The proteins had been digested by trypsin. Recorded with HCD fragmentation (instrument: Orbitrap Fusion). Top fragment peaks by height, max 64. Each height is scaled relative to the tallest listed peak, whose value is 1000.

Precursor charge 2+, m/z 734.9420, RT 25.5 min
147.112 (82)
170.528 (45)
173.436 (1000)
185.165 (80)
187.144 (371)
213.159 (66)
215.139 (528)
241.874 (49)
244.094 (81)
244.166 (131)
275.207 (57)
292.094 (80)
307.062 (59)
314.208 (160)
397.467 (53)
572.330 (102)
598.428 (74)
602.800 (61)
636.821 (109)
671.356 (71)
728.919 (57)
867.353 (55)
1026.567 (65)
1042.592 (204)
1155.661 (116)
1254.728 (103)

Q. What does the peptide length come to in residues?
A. 13 amino acid residues.

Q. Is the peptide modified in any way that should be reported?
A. The answer is no.

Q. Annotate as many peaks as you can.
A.
147.112 → y1+ +K
275.207 → y2+ +K
598.428 → y5+ +PII
1042.592 → y9+
1155.661 → y10+ +I
1254.728 → y11+ +V
215.139 → b2+ +TL
314.208 → b3+ +V
187.144 → a2+
185.165 → internal LV-CO
213.159 → internal LV
244.094 → internal NE

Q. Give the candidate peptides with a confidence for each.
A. TLVINENSPIIKK, probability 0.99

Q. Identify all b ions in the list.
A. b2 and b3.